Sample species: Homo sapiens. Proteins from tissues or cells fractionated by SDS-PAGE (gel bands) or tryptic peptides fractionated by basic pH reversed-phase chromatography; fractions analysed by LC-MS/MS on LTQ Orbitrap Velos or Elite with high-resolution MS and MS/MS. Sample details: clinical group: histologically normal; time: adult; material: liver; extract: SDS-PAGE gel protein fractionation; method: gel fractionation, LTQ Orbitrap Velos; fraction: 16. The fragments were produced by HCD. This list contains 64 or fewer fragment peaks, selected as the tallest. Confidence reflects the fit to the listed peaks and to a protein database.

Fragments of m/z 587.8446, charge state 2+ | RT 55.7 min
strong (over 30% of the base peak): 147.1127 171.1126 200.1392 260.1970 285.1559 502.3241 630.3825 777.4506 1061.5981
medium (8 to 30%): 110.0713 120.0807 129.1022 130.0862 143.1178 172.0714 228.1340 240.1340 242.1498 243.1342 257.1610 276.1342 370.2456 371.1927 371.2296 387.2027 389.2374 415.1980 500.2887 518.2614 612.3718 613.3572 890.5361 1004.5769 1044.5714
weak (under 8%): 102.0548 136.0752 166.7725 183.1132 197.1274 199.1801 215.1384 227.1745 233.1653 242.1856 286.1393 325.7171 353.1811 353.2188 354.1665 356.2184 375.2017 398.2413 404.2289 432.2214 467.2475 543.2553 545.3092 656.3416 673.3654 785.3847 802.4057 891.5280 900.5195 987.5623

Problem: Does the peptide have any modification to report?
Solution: No reportable modification.

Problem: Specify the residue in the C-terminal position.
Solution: Lysine, K.

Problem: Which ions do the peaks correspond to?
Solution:
147.11,y1
260.20,y2
389.24,y3
502.32,y4
630.38,y5
777.45,y6
890.54,y7
1004.58,y8
1061.60,y9
171.11,b2
285.16,b3
398.24,b4
545.31,b5
673.37,b6
129.10,y1-H2O
130.09,y1-NH3
242.19,y2-H2O
371.23,y3-H2O
612.37,y5-H2O
613.36,y5-NH3
1044.57,y9-NH3
656.34,b6-NH3
143.12,a2
257.16,a3
370.25,a4
172.07,internal-GN
200.14,internal-NL-CO
215.14,internal-LE-CO
228.13,internal-NL
242.15,internal-QL
243.13,internal-LE
276.13,internal-FQ
353.18,internal-QLE-H2O
356.22,internal-LEL
371.19,internal-QLE
375.20,internal-NLF
432.22,internal-GNLF
518.26,internal-FQLE
102.05,E immonium
120.08,F immonium

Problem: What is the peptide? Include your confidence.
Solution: IGNLFQLELK (prob. 99%)

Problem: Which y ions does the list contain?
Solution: y1, y2, y3, y4, y5, y6, y7, y8 and y9.

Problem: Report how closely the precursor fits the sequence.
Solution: The calculated m/z comes out at 587.8452, for an error of -0.9 ppm.

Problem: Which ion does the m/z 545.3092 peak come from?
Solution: m/z 545.3092 is b5: the first 5 residues (IGNLF), charge 1+.

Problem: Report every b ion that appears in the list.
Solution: b2, b3, b4, b5 and b6.